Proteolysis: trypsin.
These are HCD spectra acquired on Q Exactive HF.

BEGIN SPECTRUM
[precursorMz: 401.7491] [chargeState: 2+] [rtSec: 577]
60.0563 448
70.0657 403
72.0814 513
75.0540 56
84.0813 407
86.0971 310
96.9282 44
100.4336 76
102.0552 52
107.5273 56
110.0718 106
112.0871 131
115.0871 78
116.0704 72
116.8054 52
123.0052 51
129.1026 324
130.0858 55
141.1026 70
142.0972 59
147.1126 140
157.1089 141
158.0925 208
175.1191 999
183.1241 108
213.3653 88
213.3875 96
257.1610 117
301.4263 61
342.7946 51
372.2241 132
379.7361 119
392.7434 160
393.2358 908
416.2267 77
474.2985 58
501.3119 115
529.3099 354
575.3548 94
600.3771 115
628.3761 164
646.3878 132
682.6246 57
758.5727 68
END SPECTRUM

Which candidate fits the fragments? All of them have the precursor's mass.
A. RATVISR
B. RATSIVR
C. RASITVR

It's B: RATSIVR.

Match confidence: almost certain, 99%
Peak annotations: y1 at 175.1191, y4 at 474.2985, y5 at 575.3548, y6 at 646.3878, b4 at 416.2267, b5 at 529.3099, b6 at 628.3761, y1-H2O at 157.1089, y1-NH3 at 158.0925, y2-NH3 at 257.1610, a5 at 501.3119, precursor-H2O++ at 392.7434, precursor-NH3++ at 393.2358, V immonium at 72.0814, L/I immonium at 86.0971, R-NH3 immonium at 112.0871